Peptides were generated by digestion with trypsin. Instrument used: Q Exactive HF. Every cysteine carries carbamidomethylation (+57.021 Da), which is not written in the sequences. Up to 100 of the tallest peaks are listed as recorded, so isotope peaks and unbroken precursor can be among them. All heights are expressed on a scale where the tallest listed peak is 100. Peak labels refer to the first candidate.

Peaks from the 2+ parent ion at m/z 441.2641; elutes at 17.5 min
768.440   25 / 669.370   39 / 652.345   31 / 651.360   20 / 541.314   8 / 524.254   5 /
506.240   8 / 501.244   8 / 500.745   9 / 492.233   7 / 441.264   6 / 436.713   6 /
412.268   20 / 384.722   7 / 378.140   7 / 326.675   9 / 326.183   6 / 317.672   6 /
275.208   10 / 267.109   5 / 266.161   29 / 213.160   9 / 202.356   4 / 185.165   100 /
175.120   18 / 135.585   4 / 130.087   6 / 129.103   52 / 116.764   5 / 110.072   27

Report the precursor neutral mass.
880.514 Da, which is the difference m/z − 1.00728 multiplied by 2.

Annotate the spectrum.
y2: 275.208
y3: 412.268
y4: 541.314
y5: 669.370
y6: 768.440
y6(2+): 384.722
b2: 213.160
y1-18: 129.103
y1-17: 130.087
y5-18: 651.360
y5-17: 652.345
y5-18(2+): 326.183
y5-17(2+): 326.675
a2: 185.165
parent(2+): 441.264
internal-HK: 266.161
internal-EH: 267.109
immonium H: 110.072

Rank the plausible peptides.
LVQEHKK (confidence 99%)